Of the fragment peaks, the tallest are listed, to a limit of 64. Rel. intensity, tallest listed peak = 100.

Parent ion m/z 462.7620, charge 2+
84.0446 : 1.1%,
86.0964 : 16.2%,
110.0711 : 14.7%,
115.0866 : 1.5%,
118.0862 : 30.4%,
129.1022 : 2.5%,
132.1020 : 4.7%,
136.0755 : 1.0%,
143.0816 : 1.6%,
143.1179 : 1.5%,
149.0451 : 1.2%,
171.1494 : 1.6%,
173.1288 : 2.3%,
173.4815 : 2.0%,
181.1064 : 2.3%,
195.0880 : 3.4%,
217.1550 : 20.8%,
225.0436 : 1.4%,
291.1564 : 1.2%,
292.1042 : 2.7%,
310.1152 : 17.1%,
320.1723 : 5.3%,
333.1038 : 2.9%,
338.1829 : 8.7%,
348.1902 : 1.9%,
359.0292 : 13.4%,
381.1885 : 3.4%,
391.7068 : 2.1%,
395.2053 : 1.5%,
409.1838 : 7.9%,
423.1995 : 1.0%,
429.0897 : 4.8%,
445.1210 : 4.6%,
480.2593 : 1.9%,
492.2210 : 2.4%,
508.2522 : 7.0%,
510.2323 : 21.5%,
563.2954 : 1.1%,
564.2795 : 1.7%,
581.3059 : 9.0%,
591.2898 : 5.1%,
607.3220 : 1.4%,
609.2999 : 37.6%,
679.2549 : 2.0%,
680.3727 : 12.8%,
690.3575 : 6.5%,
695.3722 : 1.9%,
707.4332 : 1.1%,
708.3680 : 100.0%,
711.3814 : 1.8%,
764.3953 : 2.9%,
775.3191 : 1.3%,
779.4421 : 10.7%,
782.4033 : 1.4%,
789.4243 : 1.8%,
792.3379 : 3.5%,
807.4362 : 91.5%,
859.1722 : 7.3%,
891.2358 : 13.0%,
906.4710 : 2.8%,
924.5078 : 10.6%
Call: SIHGDVVVV
Certainty: high, 99%
Mods: none | Formula: C41H69N11O13 | Bond coverage: 6 of 8 | Organism: Homo sapiens | Precursor neutral mass: 923.509 Da
Assignments:
b7: 708.3680
b8: 807.4362
b6: 609.2999
y1: 118.0862
b5: 510.2323
y2: 217.1550
internal-HGD: 310.1152
Imm-L/I: 86.0964
Imm-H: 110.0711
a7: 680.3727
a8: 779.4421
a6: 581.3059
b3: 338.1829
internal-HGDV: 409.1838
b7-H2O: 690.3575
b3-H2O: 320.1723
b6-H2O: 591.2898
internal-HG: 195.0880
b5-H2O: 492.2210
a2: 173.1288
b8-H2O: 789.4243
b4: 395.2053
internal-IHGD: 423.1995

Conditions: This sample is of Homo sapiens origin. Recorded for this sample: run type: fraction series; strain: SK-N-MC expressing HLA-A*02:01; material: cells; health: Ewing sarcoma; treatment: untreated; extract: HLA class I peptides (bb7.2 immunoprecipitation); fraction: 8. The peptides were not produced by a protease digestion step. Instrument used: Orbitrap Fusion.